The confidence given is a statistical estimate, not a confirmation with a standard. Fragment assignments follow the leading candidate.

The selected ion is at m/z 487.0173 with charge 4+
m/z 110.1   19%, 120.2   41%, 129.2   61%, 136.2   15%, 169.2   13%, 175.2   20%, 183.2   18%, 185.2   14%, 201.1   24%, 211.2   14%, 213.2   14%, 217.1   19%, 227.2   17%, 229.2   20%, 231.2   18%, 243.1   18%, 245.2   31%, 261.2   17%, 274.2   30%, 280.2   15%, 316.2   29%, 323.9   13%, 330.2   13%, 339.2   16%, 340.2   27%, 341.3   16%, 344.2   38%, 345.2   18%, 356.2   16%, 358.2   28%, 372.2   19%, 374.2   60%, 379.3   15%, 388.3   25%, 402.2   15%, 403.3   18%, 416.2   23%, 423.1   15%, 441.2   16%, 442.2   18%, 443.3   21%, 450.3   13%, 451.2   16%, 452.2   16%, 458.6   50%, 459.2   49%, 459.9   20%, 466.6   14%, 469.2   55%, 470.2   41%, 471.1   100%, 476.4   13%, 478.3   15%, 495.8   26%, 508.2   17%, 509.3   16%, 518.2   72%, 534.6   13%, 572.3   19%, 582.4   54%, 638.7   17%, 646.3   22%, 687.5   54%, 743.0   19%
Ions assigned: 175.2 = y1, 274.2 = y2, 403.3 = y3, 518.2 = y4, 646.3 = y5, 323.9 = y5^2, 582.4 = y9^2, 687.5 = y11^2, 344.2 = b3, 443.3 = b4, 572.3 = b5, 316.2 = a3, 120.2 = immonium F
ID: [+42.0106]-MGLVEPLKELFKDEVR
Reliability: very likely, 85%
Close rivals: nothing close
Monoisotopic mass: 1944.0390 Da
Explained intensity: 26%
Bonds covered: 9 of 15
Observed mass: 1944.040 Da

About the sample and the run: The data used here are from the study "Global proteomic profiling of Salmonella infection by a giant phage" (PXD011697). Species of origin: Salmonella phage SPN3US. Experimental condition: material: cells; medium: M9CA medium with glucose. Enzyme: trypsin. Acquisition instrument: Orbitrap Fusion Lumos. MS2 resolution: low (0.5 m/z tolerance).